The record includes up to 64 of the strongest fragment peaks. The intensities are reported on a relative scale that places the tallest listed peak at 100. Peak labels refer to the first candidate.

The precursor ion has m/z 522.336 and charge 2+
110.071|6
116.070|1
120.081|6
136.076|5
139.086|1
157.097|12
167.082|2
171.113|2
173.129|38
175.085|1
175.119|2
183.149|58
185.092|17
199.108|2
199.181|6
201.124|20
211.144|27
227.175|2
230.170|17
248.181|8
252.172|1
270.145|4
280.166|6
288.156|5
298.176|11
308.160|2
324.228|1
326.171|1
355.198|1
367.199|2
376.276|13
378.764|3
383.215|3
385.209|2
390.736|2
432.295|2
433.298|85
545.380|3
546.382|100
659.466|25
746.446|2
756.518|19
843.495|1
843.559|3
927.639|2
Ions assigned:
internal-SP-CO: 157.097
internal-SP-H2O: 167.082
internal-IG: 171.113
a2: 173.129
internal-PI-CO: 183.149
internal-SP: 185.092
internal-II-CO: 199.181
b2: 201.124
internal-PI: 211.144
internal-II: 227.175
whole tag: 230.170
b3-H2O: 270.145
internal-LSP-H2O: 280.166
b3: 288.156
internal-LSP: 298.176
internal-PII: 324.228
b4-H2O: 367.199
y1: 376.276
y5^2: 378.764
b4: 385.209
y2: 433.298
y3: 546.382
y4: 659.466
y5: 756.518
y6: 843.559
Call: SLSPIIGK[TMT6plex] - confident, 99%
Elemental formula: C45[13C]4H87N10[15N]O13; Calculated monoisotopic mass: 1042.6589 Da; Matched intensity: 90%; From protein: Band 4.1-like protein 1 (Epb41l1, Q9Z2H5); Position in protein: 780-787; Observed mass: 1042.657 Da; Residues whose order the peaks leave open: S1-L2

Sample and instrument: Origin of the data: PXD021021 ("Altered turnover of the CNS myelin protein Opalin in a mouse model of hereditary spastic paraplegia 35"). Derived from Mus musculus. Sample conditions: material: brain myelin; mixed conditions: wild type and FA2H knockout at 6, 13 and 17 months. The protease here was trypsin. Acquisition was done on LTQ Orbitrap Velos. Multiply charged fragments may be listed at their singly charged m/z, since the data were charge-deconvoluted.